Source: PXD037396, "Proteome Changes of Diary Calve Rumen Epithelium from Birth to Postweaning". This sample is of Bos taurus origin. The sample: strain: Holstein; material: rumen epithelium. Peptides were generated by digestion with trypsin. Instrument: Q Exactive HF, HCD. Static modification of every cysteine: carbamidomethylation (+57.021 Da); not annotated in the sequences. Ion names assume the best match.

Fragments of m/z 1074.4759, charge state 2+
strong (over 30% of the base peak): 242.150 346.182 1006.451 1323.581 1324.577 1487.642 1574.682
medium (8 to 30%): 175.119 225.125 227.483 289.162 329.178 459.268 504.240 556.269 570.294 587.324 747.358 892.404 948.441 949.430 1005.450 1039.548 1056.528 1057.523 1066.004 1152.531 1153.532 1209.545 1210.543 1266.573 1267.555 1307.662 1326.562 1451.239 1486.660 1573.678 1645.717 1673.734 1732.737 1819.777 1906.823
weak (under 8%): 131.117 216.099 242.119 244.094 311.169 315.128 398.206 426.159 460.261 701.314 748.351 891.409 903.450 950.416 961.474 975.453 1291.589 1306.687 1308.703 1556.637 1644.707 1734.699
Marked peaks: nothing assigned
Peptide: unassigned
Precursor neutral mass: 2146.937 Da